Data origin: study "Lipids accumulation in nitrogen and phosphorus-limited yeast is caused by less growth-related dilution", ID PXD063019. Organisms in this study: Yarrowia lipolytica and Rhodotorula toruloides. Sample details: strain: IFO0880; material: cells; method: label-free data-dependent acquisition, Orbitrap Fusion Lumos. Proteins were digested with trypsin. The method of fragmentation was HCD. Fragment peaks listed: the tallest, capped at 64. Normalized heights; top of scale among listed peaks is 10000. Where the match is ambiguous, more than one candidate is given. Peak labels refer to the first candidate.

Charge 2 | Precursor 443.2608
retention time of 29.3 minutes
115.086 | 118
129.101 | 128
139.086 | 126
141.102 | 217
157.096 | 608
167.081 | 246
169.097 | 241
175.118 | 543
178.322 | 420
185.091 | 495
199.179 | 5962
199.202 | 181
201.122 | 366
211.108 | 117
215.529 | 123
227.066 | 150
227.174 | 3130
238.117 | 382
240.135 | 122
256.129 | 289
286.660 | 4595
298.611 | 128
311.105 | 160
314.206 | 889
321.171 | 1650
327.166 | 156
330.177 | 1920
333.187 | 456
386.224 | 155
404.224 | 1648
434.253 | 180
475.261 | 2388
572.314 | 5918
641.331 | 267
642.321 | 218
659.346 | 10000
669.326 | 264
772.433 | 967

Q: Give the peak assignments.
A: 175.12 [y1 +R], 333.19 [y3 +SA], 404.22 [y4 +A], 475.26 [y5 +A], 572.31 [y6 +P], 286.66 [y6²⁺], 659.35 [y7 +S], 330.18 [y7²⁺], 772.43 [y8 +L], 227.17 [b2 +LL], 314.21 [b3 +S], 641.33 [y7-H2O], 642.32 [y7-NH3], 321.17 [y7-H2O²⁺], 199.18 [a2], 434.25 [p-H2O²⁺], 141.10 [internal-PA-CO], 157.10 [internal-SP-CO], 167.08 [internal-SP-H2O], 169.10 [internal-PA], 185.09 [internal-SP], 201.12 [internal-LS], 238.12 [internal-SPA-H2O], 240.14 [internal-PAA], 256.13 [internal-SPA], 327.17 [internal-SPAA]

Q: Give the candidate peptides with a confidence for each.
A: LLSPAASAR 99%

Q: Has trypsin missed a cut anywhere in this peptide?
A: None present.

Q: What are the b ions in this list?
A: b2 and b3.